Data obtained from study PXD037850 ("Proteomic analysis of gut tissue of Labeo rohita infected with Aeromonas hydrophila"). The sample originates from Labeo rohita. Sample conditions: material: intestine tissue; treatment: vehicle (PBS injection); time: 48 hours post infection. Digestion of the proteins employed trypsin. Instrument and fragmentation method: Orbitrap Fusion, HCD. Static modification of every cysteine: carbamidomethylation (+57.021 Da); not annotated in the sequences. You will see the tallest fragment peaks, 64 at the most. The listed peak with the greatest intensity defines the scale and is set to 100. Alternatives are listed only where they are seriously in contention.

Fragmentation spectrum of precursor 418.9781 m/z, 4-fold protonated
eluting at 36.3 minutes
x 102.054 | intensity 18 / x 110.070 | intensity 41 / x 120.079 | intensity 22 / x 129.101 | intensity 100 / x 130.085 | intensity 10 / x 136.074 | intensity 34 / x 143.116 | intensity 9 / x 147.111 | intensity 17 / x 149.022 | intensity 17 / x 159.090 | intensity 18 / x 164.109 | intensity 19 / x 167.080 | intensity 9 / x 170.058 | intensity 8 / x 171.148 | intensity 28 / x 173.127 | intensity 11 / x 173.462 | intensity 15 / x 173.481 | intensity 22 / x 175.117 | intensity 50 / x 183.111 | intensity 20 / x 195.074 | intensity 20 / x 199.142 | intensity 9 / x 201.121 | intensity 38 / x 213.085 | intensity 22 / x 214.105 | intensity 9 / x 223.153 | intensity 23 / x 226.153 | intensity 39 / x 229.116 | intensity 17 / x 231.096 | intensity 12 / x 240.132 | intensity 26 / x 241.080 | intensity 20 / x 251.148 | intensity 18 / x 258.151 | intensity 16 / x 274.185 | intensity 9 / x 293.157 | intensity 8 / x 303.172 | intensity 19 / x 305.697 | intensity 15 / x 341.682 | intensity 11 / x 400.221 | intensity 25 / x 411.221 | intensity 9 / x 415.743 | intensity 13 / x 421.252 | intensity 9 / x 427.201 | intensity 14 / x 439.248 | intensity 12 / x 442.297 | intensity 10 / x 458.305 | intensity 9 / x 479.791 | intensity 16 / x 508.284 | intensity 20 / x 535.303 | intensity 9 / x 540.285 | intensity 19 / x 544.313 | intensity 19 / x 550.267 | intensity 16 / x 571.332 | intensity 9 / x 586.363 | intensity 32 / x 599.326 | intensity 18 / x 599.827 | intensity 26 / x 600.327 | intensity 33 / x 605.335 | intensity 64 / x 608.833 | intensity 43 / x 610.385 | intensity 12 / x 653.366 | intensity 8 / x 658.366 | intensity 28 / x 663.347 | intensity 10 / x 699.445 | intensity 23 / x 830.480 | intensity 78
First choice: EEVVEEKPKPSFVR - 0.99
Modified residues: none
Chemical formula: C75H121N19O24
Theoretical neutral mass: 1671.8832 Da
Matched intensity: 38%
Backbone bonds with an ion: 10 of 13
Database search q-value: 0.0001
Order not fixed by the main ion series: E1-V3, P8-K9
Peak annotations: a1 = 102.054, immonium F = 120.079, y1 = 175.117, a2 = 231.096, b2-H2O = 241.080, y2 = 274.185, y5++ = 303.172, y7++ = 415.743, y3 = 421.252, y11+++ = 439.248, y8++ = 479.791, y4 = 508.284, y9-H2O++ = 535.303, y9++ = 544.313, y10-H2O++ = 599.827, y10-H2O++ isotope = 600.327, y5 = 605.335, y10++ = 608.833, y11++ = 658.366, y7 = 830.480